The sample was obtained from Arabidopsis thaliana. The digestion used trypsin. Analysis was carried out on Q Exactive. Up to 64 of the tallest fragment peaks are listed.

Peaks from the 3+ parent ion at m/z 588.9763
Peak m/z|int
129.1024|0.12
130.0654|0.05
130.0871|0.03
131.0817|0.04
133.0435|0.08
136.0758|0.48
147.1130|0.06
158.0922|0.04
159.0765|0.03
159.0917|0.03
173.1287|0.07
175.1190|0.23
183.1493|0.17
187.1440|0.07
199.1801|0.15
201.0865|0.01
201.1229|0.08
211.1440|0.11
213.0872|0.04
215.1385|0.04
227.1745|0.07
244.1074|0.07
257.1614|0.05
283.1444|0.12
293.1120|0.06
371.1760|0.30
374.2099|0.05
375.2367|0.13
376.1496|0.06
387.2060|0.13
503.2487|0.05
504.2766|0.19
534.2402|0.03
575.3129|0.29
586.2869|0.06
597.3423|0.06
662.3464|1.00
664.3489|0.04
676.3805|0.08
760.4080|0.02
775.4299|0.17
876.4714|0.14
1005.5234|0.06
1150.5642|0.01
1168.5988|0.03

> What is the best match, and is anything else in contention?
IIC[+57.0215]PIYETISAETVR (0.99)

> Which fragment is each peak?
ion	m/z
y1	175.12
y3	375.24
y4	504.28
y5	575.31
y6	662.35
y7	775.43
y8	876.47
y9	1005.52
y10	1168.60
b2	227.17
b3	387.21
b5	597.34
b6	760.41
y1-17	158.09
y2-17	257.16
y10-18	1150.56
a2	199.18
SA-28 internal	131.08
SA internal	159.08
IS-28 internal	173.13
PI-28 internal	183.15
TI-28 internal	187.14
AE internal	201.09
IS internal	201.12
PI internal	211.14
TI internal	215.14
YE internal	293.11
IC[+57.0215]P internal	371.18
PIY internal	374.21
PIYE internal	503.25
C[+57.0215]PIY internal	534.24
C(cam) immonium	133.04
Y immonium	136.08

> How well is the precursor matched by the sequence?
Theory gives m/z 588.9782; the error is then -3.2 ppm.

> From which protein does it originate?
Callose synthase 10 (CALS10, Q9SJM0), residues 411 to 425; number of other genes with the same peptide: 2.

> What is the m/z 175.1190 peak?
It is y1 at m/z 175.1190: the last residue (R), charge 1+.